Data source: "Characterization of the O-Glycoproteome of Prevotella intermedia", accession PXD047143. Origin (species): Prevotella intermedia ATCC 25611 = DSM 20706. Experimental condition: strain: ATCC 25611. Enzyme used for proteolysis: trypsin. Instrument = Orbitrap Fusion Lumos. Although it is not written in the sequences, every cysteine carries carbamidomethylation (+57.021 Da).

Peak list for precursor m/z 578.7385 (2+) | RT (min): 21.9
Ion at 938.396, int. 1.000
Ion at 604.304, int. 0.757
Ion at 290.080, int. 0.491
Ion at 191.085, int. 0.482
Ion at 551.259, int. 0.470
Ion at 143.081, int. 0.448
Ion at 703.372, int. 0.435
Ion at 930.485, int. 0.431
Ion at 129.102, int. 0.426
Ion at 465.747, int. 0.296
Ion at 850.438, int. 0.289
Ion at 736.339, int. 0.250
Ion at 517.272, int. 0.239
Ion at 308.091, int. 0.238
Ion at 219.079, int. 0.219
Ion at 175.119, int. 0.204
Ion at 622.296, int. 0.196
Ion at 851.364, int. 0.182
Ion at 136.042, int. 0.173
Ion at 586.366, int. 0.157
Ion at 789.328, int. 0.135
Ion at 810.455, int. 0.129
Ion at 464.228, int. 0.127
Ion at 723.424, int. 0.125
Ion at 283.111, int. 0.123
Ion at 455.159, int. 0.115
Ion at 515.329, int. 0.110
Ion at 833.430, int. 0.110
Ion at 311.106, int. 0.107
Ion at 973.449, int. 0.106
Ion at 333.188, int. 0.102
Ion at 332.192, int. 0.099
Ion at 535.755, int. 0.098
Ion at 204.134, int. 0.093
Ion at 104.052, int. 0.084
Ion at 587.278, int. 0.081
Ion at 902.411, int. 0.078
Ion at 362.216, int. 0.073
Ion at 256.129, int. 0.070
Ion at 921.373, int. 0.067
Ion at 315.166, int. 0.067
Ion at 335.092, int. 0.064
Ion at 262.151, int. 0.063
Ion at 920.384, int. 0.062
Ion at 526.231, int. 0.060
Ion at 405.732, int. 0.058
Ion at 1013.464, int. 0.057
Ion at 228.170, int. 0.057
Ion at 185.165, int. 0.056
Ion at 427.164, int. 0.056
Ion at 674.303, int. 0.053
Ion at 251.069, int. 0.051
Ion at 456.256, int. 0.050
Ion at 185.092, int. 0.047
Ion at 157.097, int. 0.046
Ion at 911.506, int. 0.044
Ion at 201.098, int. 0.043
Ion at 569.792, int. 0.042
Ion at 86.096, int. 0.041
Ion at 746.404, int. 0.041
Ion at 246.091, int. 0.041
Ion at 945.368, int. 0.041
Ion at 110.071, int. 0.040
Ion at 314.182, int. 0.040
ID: SMSDNASMASR (99%)
Calculated mass: 1155.4649 Da | Precursor error: -2.1 ppm | Matched intensity: 33% | Backbone bonds with an ion: 9 of 10 | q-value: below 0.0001
Identified fragments: 175.119: y(1) | 262.151: y(2) | 333.188: y(3) | 464.228: y(4) | 551.259: y(5) | 622.296: y(6) | 736.339: y(7) | 851.364: y(8) | 938.396: y(9) | 219.079: b(2) | 920.384: y(9)-H2O | 921.373: y(9)-NH3 | 191.085: a(2) | 104.052: Imm-M
Further peaks fit a co-eluting peptide: GGMTSHAAVVAR, 2+, precursor 578.80. Ions: 246.091: b(3) | 515.329: y(5) | 586.366: y(6) | 723.424: y(7) | 810.455: y(8) | 911.506: y(9)